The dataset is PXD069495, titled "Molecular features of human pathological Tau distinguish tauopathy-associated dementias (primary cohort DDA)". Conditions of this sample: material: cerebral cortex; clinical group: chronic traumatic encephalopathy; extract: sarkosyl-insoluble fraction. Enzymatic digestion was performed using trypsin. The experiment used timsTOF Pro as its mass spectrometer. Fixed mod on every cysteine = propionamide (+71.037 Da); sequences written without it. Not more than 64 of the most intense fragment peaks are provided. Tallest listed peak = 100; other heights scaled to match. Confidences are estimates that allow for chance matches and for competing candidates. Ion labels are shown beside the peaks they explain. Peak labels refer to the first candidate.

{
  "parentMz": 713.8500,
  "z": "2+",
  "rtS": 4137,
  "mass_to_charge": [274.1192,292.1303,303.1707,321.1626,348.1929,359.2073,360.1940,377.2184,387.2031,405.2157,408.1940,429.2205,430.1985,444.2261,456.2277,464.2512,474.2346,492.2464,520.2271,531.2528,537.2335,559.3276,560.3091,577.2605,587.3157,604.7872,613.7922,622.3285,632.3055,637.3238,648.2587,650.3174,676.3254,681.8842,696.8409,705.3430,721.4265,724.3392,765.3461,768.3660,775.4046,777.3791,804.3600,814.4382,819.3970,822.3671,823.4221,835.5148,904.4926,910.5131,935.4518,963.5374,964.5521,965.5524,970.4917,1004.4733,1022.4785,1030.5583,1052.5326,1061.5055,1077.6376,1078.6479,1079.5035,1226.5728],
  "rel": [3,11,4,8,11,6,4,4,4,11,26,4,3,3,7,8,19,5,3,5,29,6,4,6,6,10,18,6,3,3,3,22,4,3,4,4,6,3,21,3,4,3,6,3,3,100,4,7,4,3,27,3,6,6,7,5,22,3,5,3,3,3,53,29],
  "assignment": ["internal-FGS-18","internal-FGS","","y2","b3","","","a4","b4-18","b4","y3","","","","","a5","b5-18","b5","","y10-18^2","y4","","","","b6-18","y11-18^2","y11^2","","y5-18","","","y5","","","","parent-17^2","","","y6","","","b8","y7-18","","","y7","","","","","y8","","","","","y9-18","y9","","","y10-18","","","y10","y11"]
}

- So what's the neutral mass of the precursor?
  Neutral mass = 2 × (m/z − 1.00728) = 1425.685 Da.

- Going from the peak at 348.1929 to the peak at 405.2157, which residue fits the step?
  Peak-to-peak difference 57.0228; matches glycine (G), residue mass 57.0215.

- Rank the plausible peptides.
  - SLFGSIGDIESCK: 99%

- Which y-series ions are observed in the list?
  y2, y3, y4, y5, y6, y7, y8, y9, y10 and y11.

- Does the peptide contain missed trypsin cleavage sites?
  Count: 0.

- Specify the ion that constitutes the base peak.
  m/z 822.3671 corresponds to y7, i.e. the last 7 residues (GDIESCK), charge 1+.

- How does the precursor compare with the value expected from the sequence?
  The calculated m/z is 713.8478, so the error is +3.1 ppm.